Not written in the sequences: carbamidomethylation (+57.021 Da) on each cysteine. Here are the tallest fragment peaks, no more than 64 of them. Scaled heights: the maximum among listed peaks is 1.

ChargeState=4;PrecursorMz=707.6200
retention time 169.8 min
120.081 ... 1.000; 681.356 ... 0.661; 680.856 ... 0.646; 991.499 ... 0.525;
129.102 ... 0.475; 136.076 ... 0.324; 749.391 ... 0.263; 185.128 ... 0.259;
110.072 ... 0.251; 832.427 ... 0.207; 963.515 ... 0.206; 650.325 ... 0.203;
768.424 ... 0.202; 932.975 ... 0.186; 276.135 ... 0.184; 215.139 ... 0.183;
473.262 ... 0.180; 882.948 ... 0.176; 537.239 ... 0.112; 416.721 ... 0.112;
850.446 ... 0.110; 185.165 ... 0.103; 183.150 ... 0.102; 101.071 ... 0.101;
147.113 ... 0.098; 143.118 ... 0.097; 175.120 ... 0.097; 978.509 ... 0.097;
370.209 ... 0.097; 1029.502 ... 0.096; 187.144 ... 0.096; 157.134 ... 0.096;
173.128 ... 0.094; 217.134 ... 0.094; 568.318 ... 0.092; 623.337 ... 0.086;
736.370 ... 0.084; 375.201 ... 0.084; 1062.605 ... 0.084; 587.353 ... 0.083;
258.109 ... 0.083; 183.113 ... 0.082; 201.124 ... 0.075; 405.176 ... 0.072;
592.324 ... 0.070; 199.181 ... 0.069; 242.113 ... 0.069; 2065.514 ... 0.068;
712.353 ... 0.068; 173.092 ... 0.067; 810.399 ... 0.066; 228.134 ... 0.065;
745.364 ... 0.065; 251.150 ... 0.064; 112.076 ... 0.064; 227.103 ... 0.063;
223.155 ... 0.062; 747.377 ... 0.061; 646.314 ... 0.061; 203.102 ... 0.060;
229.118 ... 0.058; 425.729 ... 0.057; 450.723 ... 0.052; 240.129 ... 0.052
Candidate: HIGNDIVTIVFQEPGSKPFCPTTIR via the M+1 peak
Posterior probability: 80%
Next best: HIGNDIVTIVFQ[Deamidated]EPGSKPFCPTTIR 10%
Deamidation and a 13C precursor both add about 1 Da.
Protein: Signal-induced proliferation-associated protein 1 (SIPA1, Q96FS4) | Residues: 427-451 | Organism: Homo sapiens
Fragment annotation for the leading candidate: 120.081 Imm-F | 681.356 y12^2 13C | 680.856 y12^2 | 991.499 y8 | 749.391 b7 | 110.072 Imm-H | 832.427 b8-H2O | 963.515 b9 | 650.325 b6 | 276.135 int. FQ | 215.139 int. TI | 473.262 b9-H2O^2 | 882.948 y15^2 | 537.239 b5 | 416.721 b8-H2O^2 | 850.446 b8 | 101.071 Imm-Q | 175.120 y1 | 370.209 int. PGSK | 187.144 int. TI-CO | 173.128 int. VT-CO | 736.370 y13-H2O^2 | 375.201 b7^2 | 1062.605 b10 | 587.353 y5 | 258.109 int. QE | 183.113 int. VT-H2O | 201.124 int. VT | 405.176 int. FQE | 242.113 int. PGS | 745.364 y13^2 | 251.150 b2 | 227.103 int. EP | 223.155 a2 | 747.377 y6 | 203.102 int. TT | 229.118 int. DI | 425.729 b8^2

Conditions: The sample material stems from Homo sapiens. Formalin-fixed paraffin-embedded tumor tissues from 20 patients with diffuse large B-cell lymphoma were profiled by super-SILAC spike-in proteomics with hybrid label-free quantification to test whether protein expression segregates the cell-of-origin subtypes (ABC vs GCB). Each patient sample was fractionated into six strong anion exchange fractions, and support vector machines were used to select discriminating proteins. Sample conditions: material: formalin-fixed paraffin-embedded tumor tissue; clinical group: diffuse large B-cell lymphoma; mixed: patient tumor and super-SILAC cell line standard; extract: tryptic peptides, strong anion exchange fractionation. Digested with trypsin. How were the ions fragmented? By HCD.